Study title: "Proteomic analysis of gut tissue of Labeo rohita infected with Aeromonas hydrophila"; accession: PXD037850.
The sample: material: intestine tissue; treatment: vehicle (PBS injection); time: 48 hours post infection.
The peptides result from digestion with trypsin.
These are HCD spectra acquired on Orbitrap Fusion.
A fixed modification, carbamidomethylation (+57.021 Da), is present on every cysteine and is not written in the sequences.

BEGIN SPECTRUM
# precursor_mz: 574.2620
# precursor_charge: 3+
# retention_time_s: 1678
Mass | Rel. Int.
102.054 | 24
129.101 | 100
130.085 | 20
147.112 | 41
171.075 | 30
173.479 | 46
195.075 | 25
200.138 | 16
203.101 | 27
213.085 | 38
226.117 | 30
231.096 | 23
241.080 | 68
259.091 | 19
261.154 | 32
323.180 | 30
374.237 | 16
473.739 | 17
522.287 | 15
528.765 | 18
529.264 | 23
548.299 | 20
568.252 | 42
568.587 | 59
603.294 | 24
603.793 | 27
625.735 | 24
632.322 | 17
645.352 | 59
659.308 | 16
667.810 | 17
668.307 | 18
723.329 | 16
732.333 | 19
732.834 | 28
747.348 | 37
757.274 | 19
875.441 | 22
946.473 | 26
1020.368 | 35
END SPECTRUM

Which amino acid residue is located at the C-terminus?
Lysine, i.e. K.

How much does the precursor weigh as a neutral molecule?
Subtract 1.00728 from the m/z and multiply the result by 3: 1719.764 Da.

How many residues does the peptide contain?
14 amino acid residues.

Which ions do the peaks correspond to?
  102.054 E immonium
  129.101 y1-H2O
  130.085 y1-NH3
  147.112 y1
  200.138 AK internal
  231.096 EE-CO internal
  241.080 b2-NH3
  259.091 EE internal
  261.154 y2
  374.237 y3
  473.739 y8²⁺
  528.765 y9-H2O²⁺
  529.264 y9-NH3²⁺
  568.252 prec-H2O³⁺
  568.587 prec-NH3³⁺
  603.294 y10²⁺
  603.793 y10²⁺ 13C
  632.322 y5
  667.810 y11²⁺
  668.307 y11²⁺ 13C
  723.329 y12-H2O²⁺
  732.333 y12²⁺
  732.834 y12²⁺ 13C
  747.348 y6
  757.274 b6-H2O
  875.441 y7
  946.473 y8

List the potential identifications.
QEEEMQAKDEELNK
Est. probability: 0.99

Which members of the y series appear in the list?
y1, y2, y3, y5, y6, y7, y8, y10, y11 and y12.

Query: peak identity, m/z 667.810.
At m/z 667.810 the ion is y11²⁺, which denotes the last 11 residues (EMQAKDEELNK), charge 2+.